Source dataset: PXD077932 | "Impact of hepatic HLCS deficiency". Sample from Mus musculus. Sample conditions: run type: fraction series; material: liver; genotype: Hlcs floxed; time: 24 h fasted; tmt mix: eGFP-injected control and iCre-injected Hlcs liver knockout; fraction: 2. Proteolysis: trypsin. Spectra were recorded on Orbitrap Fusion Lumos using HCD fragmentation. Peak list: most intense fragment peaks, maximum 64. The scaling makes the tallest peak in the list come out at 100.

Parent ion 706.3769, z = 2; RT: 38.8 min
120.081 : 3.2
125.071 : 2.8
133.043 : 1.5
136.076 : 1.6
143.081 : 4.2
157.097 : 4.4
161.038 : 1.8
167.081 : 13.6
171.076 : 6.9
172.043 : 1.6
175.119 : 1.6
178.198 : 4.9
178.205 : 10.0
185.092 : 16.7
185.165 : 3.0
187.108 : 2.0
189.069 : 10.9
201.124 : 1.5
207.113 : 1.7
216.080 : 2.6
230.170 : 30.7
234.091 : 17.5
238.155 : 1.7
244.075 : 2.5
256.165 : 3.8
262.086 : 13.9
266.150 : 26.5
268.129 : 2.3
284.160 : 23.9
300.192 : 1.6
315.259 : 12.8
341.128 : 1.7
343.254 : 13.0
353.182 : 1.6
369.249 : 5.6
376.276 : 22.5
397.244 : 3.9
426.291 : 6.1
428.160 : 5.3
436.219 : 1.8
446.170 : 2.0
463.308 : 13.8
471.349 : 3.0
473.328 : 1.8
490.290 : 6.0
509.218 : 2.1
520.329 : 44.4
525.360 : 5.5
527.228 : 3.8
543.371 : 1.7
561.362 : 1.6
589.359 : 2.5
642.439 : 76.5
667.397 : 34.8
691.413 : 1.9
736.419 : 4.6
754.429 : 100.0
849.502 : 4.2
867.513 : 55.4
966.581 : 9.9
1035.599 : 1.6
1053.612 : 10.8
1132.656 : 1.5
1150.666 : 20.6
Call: C(cam)TPSVISFGSK(tmt)
How sure: very strong, 99%
Theoretical neutral mass: 1410.7380 Da | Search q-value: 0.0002 | Species: Mus musculus
Peaks accounted for: 120.081: Imm-F, 133.043: a1, 157.097: internal PS-CO, 167.081: internal PS-H2O, 185.092: internal PS, 187.108: internal SV, 201.124: internal IS, 230.170: whole tag, 234.091: a2, 244.075: b2-H2O, 262.086: b2, 266.150: internal PSV-H2O, 284.160: internal PSV, 300.192: internal SVI, 341.128: b3-H2O, 376.276: y1, 397.244: internal PSVI, 428.160: b4-H2O, 446.170: b4, 463.308: y2, 520.329: y3, 527.228: b5-H2O, 667.397: y4, 736.419: y5-H2O, 754.429: y5, 849.502: y6-H2O, 867.513: y6, 966.581: y7, 1035.599: y8-H2O, 1053.612: y8, 1132.656: y9-H2O, 1150.666: y9